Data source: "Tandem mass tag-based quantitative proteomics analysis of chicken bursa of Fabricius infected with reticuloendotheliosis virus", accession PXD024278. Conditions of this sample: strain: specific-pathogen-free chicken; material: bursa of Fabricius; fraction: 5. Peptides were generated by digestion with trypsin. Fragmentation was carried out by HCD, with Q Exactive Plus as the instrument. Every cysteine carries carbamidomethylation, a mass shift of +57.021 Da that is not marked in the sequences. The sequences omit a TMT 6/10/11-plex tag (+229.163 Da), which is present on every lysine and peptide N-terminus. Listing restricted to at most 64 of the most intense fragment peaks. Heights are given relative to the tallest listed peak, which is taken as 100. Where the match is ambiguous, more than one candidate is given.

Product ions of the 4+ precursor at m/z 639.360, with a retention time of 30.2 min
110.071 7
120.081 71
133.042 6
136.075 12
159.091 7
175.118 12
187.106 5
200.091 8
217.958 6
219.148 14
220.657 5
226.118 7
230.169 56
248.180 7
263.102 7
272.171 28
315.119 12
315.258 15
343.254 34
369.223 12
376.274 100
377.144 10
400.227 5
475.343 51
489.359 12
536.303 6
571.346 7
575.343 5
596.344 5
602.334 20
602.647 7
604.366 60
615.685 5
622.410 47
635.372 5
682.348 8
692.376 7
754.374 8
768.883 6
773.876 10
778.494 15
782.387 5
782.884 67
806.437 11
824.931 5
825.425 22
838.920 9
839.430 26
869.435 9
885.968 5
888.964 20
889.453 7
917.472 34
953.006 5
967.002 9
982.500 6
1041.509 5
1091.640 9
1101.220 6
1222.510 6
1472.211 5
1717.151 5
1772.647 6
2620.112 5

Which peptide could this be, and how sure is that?
LPMCDKCGSGIVGVFVK
Confidence: secure, 99%
Close rivals: none found

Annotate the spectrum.
| m/z | ion |
|---|---|
| 120.08 | immonium F |
| 133.04 | immonium C(cam) |
| 230.17 | whole tag |
| 315.26 | a1 |
| 343.25 | b1 |
| 376.27 | y1 |
| 475.34 | y2 |
| 571.35 | b3 |
| 602.33 | b6(2+) |
| 622.41 | y3 |
| 682.35 | b7(2+) |
| 754.37 | b9(2+) |
| 773.88 | b10-18(2+) |
| 778.49 | y5 |
| 782.88 | b10(2+) |
| 839.43 | b11(2+) |
| 888.96 | b12(2+) |
| 917.47 | b13(2+) |
| 967.00 | b14(2+) |